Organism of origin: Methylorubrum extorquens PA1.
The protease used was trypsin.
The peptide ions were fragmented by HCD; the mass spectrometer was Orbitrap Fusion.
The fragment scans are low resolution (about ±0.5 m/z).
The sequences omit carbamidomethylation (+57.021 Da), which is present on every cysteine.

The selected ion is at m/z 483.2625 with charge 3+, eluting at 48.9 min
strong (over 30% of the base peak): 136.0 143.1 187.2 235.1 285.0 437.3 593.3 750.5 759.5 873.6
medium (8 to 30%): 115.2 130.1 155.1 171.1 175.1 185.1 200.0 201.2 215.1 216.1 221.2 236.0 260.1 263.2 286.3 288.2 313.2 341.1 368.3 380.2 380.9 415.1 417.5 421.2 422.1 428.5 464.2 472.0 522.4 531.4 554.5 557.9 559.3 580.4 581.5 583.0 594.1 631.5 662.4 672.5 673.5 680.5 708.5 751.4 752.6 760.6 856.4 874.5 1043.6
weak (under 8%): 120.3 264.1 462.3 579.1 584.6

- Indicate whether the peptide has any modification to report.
  No, nothing to report.

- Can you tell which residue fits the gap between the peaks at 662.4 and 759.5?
  Gap: 97.1 | Match: proline (P) | Residue mass: 97.1

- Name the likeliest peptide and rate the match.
  YVAAGINPMDLKR - 99%

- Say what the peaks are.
  y1 +R = 175.1 | y4 +DLK = 531.4 | y5 +M = 662.4 | y6 +P = 759.5 | y6++ = 380.2 | y7 +N = 873.6 | y7++ = 437.3 | y9 +GI = 1043.6 | y9++ = 522.4 | y10++ +A = 557.9 | y11++ +A = 593.3 | b2 +YV = 263.2 | b5 +AAG = 462.3 | b6++ +I = 288.2 | a2 = 235.1 | Imm-Y = 136.0 | y6 M+1 = 760.6 | y7 M+1 = 874.5